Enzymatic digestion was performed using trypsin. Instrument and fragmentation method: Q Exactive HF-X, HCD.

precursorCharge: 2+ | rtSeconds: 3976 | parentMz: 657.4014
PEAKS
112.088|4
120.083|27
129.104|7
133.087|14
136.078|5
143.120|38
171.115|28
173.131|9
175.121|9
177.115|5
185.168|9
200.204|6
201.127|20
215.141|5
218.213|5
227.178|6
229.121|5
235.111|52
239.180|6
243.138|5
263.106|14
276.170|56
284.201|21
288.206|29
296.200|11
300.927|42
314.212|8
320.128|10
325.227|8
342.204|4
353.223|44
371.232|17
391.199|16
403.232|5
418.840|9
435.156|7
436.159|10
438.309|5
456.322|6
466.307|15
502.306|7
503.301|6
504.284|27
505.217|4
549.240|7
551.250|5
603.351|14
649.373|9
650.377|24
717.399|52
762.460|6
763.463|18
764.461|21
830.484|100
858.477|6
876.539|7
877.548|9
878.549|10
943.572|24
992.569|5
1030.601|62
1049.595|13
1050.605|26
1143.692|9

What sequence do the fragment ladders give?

The precursor is at m/z 657.4014, its charge is 2+, and its neutral mass is 1312.788 Da.

y-ion series, C-terminus onward, starting at 19.018 (water plus a proton):
y1 175.121: +156.103 = R
y2 276.170: +101.049 = T
y3 391.199: +115.029 = D
y4 504.284: +113.085 = L/I
y5 603.351: +99.067 = V
y6 717.399: +114.048 = N
y7 830.484: +113.085 = L/I
y8 943.572: +113.088 = L/I
y9 1030.601: +87.029 = S
y10 1143.692: +113.091 = L/I
The last y ion falls 170.10 short of MH+, which corresponds to a gap that fits A + V, or G + L/I (order open)

From the N-terminus, the b series, with one proton (1.007) as its origin:
b2 171.115: +170.108 = a gap that fits A + V, or G + L/I (order open)
b3 284.201: +113.086 = L/I
b4 371.232: +87.031 = S

Combined: {170.108}LSLLNVLDTR. These steps give only the mass of each gap. L stands for leucine or isoleucine, which have the same mass.

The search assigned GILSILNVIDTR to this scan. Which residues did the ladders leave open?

170.108 Da is GI, whose residues add up to 170.106.
Total: 1312.771 Da calculated, 1312.788 Da from the precursor.

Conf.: 0.99
Fragment matches: [(830.48, "y7"), (1030.60, "y9"), (276.17, "y2"), (717.40, "y6"), (353.22, "b4-H2O"), (143.12, "a2"), (171.12, "b2"), (504.28, "y4"), (943.57, "y8"), (284.20, "b3"), (201.13, "int(LS)"), (371.23, "b4"), (391.20, "y3"), (466.31, "b5-H2O"), (603.35, "y5"), (296.20, "int(ILS-H2O)"), (173.13, "int(LS-CO)"), (175.12, "y1"), (1143.69, "y10"), (314.21, "int(ILS)"), (227.18, "int(IL)"), (229.12, "int(ID)"), (112.09, "imm R-NH3")]